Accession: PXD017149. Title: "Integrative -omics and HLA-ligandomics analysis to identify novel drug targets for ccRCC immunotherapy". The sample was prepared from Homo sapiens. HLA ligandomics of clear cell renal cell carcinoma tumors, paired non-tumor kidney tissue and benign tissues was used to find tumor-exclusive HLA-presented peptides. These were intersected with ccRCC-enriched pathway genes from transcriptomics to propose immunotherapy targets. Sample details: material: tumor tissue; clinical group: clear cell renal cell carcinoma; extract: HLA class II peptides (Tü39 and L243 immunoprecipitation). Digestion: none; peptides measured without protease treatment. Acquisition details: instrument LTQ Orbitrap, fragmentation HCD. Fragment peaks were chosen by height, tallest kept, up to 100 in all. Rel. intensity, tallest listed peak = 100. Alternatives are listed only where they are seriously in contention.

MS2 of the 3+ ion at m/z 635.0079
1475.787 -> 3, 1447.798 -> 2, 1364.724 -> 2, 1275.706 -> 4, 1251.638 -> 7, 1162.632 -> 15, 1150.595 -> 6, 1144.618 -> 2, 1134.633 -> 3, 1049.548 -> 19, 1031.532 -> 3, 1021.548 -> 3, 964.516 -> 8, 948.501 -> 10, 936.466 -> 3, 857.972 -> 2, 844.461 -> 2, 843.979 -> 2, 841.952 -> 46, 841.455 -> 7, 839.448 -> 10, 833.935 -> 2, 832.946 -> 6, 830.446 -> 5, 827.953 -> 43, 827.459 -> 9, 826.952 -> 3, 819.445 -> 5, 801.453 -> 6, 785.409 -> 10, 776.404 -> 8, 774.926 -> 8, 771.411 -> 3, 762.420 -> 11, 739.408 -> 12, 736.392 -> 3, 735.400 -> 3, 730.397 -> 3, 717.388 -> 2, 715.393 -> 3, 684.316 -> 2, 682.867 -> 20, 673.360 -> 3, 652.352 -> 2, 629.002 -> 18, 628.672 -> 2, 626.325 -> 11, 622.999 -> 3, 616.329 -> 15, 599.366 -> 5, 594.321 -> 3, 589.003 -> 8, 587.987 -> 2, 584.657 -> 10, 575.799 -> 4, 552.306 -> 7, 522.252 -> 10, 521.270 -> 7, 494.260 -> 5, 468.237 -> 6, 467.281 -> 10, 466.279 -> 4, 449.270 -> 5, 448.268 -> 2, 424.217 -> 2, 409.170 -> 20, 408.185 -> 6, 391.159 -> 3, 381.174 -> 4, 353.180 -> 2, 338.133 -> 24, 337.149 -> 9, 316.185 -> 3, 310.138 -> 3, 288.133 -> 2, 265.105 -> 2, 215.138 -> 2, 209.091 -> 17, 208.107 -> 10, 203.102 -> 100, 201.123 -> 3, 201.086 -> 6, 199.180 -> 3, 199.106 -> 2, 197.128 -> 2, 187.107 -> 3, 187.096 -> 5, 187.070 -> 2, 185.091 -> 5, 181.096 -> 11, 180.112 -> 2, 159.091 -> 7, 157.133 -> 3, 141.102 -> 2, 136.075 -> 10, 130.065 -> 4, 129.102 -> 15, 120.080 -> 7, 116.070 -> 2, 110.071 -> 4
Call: AVTTPEHATLETILRHN
Match confidence: 0.65
Measured neutral mass: 1902.002 Da
Fragment assignments: 717.388 -> y12(2+) | 1021.548 -> b10 | 1150.595 -> b11 | 575.799 -> b11(2+) | 1251.638 -> b12 | 626.325 -> b12(2+) | 1364.724 -> b13 | 682.867 -> b13(2+) | 739.408 -> b14(2+) | 730.397 -> b14-H2O(2+) | 110.071 -> immonium H